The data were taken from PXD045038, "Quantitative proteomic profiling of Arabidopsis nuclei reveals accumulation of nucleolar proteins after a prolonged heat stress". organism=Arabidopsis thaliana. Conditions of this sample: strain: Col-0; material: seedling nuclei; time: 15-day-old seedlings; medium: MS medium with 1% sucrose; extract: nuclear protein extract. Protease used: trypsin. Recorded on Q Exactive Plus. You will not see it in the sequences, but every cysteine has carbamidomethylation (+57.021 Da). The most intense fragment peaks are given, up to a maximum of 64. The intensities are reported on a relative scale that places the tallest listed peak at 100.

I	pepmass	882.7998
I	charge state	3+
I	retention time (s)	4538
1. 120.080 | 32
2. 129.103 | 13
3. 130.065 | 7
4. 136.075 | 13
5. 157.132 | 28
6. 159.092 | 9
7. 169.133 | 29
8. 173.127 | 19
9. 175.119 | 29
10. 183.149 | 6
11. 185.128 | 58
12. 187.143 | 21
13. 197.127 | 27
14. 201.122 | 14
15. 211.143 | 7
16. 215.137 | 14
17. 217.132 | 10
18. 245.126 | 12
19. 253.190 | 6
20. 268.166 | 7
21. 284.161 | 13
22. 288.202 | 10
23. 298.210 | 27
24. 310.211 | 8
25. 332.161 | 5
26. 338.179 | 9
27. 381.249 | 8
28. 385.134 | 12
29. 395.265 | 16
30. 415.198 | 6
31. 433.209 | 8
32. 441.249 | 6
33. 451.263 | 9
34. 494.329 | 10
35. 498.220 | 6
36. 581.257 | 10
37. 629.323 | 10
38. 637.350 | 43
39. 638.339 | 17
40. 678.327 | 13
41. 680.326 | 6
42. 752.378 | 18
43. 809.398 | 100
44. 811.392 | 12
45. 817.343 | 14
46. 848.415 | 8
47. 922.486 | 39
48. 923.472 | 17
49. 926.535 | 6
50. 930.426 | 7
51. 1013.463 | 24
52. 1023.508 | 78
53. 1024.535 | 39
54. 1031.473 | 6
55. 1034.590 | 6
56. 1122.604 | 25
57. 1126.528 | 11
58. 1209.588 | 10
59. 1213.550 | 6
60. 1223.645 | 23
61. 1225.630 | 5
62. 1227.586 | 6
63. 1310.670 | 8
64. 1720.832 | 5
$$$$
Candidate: AIIPVPFSTPDGDITVTIGDWYIR
Probability correct: 0.99
Other contenders: n/a
Modified residues: none; Theoretical neutral mass: 2645.3741 Da; Precursor error: +1.3 ppm; Backbone bonds with an ion: 16 of 23; Precursor neutral mass: 2645.378 Da; Order not shown by the fragments: A1-I2, P6-T9, P10-D13
Matched peaks: y(6) 809.40; y(8) 1023.51; b(2) 185.13; y(4) 637.35; y(7) 922.49; imm F 120.08; y(1) 175.12; PV-CO internal 169.13; a(2) 157.13; PV internal 197.13; b(3) 298.21; y(9) 1122.60; y(10) 1223.65; IT-CO internal 187.14; TV-CO internal 173.13; y(5) 752.38; b(4) 395.27; IT internal 215.14; TV internal 201.12; imm Y 136.08; PDGD internal 385.13; b(5) 494.33; y(2) 288.20; imm W 159.09; y(3) 451.26; b(13) 1310.67; PFST internal 433.21; IPV internal 310.21; IP internal 211.14; b(9) 926.54; PVPF internal 441.25; IP-CO internal 183.15; PDGDI internal 498.22; PFS internal 332.16; y(15) 1720.83